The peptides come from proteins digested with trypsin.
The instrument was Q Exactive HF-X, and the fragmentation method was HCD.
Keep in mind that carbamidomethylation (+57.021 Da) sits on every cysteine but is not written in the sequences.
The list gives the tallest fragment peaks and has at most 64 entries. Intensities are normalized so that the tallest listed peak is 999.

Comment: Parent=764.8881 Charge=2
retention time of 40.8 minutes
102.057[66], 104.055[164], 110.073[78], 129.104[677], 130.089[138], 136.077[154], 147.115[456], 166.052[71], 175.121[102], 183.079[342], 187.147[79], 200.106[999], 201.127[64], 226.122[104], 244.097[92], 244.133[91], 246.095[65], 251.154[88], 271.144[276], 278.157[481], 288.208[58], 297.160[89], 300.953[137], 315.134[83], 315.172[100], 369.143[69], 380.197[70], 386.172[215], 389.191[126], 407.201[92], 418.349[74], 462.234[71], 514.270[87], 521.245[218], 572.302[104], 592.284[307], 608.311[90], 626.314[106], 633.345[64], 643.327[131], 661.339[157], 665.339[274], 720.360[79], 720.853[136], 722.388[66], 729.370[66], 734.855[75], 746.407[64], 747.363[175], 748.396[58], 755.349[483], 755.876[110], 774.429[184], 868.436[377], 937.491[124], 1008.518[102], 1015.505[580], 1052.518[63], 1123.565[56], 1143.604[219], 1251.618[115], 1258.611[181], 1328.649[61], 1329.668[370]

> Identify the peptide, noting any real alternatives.
AQADKFLYANEMK
Chance of being right: 99%

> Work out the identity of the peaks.
imm(E) at 102.057, imm(M) at 104.055, y1-H2O at 129.104, y1-NH3 at 130.089, imm(Y) at 136.077, y1 at 147.115, b2-NH3 at 183.079, b2 at 200.106, internal NE at 244.097, internal DK at 244.133, b3 at 271.144, y2 at 278.157, internal QAD at 315.134, internal ADK at 315.172, b4-NH3 at 369.143, b4 at 386.172, y3-H2O at 389.191, y3 at 407.201, b5 at 514.270, y4 at 521.245, y9++ at 572.302, y5 at 592.284, b11++ at 626.314, a6 at 633.345, b6-H2O at 643.327, b6 at 661.339, y11++ at 665.339, y12-H2O++ at 720.360, y12-NH3++ at 720.853, y12++ at 729.370, y6 at 755.349, precursor-H2O++ at 755.876, b7 at 774.429, y7 at 868.436, b8 at 937.491, y8 at 1015.505, y9 at 1143.604, b11 at 1251.618, y11 at 1329.668

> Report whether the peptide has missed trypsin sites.
The number of missed sites is 1: after K5.